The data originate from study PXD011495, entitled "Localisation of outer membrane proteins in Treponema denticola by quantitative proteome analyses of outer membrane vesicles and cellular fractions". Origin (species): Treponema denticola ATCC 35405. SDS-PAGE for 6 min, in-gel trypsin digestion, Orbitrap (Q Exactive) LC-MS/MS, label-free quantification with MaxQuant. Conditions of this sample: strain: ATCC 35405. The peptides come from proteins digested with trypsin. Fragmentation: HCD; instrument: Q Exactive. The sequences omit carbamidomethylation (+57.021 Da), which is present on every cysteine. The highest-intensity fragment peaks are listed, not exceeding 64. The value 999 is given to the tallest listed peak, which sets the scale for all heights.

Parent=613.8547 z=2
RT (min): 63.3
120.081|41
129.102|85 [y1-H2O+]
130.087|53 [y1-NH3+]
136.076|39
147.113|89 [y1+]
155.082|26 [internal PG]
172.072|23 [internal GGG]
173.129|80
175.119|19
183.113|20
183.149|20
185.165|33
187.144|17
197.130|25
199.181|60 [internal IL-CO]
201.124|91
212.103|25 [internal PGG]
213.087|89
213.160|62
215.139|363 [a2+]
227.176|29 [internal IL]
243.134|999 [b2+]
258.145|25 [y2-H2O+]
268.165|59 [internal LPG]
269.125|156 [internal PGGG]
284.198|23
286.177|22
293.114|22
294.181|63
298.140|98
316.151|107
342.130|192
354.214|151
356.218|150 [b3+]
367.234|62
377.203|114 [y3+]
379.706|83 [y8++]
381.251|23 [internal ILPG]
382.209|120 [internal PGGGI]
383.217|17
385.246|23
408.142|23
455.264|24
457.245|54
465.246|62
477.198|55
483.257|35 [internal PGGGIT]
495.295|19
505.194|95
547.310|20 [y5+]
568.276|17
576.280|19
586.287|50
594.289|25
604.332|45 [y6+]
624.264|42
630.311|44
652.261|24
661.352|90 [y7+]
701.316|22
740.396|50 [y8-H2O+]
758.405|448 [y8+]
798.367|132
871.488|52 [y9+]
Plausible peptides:
1. IEILPGGGITEK	high, 99%
Modified residues: none; Molecular formula: C55H95N13O18; Theoretical neutral mass: 1225.6918 Da; Precursor mass error: +2.5 ppm; Bonds covered: 8 of 11; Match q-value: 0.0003; Protein match: PF03932 family protein CutC (cutC, Q73KH5); Precursor neutral mass: 1225.695 Da
Further peaks fit a co-eluting peptide: ISDIPDEYFK, 2+, precursor 613.80. Ions: b2+ 201.124, y2+ 294.181, b3+ 316.151, y3+ 457.245, y4+ 586.287, y5+ 701.316, y6+ 798.367